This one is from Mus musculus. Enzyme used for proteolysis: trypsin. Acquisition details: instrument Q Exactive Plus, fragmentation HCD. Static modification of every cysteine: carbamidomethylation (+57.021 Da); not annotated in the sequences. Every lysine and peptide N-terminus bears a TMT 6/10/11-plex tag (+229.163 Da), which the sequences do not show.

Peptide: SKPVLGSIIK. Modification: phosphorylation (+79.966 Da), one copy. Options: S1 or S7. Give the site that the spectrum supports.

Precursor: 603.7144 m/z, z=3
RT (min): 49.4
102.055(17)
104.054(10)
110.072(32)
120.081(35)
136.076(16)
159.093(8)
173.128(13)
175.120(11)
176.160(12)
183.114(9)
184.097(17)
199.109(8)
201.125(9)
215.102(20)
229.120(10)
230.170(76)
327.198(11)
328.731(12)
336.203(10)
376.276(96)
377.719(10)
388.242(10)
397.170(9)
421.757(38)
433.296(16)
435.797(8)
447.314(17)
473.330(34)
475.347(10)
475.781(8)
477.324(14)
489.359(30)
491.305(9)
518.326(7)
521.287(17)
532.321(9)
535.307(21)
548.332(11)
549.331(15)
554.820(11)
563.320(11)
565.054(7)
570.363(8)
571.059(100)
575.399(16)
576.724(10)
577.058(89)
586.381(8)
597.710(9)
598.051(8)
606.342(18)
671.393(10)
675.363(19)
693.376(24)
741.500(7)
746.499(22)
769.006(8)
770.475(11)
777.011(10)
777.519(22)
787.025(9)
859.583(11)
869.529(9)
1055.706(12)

The modification is placed on S1, which gives S(+79.97)KPVLGSIIK. It is S1, and not S7, that fits y5 at 746.499, y6 at 859.583 and y8 at 1055.706.

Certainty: very strong
Labelled peaks: parent-H3PO4 3+ (571.06); y1 (376.28); intact tag (230.17); y2 (489.36); y5 (746.50); y8 (1055.71); b2-H3PO4 2+ (328.73); y6 (859.58); b2 2+ (377.72); b1 (397.17); parent-H2O 3+ (597.71); b5 2+ (532.32); b4 2+ (475.78)